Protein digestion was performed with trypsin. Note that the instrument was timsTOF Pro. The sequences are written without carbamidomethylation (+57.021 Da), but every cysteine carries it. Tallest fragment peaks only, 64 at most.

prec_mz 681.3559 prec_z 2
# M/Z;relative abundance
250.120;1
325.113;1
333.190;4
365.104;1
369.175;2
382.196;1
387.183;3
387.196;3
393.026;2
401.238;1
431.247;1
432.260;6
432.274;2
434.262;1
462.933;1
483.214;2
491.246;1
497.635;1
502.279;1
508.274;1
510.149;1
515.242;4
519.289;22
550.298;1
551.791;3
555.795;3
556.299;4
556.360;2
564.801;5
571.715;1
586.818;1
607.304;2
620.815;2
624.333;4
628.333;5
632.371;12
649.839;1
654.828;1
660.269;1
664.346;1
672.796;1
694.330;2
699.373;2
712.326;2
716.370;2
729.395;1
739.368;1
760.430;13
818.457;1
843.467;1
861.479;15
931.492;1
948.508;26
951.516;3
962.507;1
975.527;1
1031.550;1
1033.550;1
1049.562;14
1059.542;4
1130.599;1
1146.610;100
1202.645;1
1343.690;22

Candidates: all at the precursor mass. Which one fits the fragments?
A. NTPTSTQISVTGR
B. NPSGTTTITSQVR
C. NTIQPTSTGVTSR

The answer is A. Ion types: b and y; matched: 11 for A, 1 for B and 3 for C.

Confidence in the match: confident
Assignments:
y3: 333.190
internal-ISVT: 401.238
y8²⁺: 431.247
y4: 432.260
b5-H2O: 483.214
y5: 519.289
y11-H2O²⁺: 564.801
y12²⁺: 624.333
internal-PTSTQI: 628.333
y6: 632.371
b7-H2O: 712.326
y7: 760.430
y8-H2O: 843.467
y8: 861.479
y9-NH3: 931.492
y9: 948.508
y10-H2O: 1031.550
y10: 1049.562
y11: 1146.610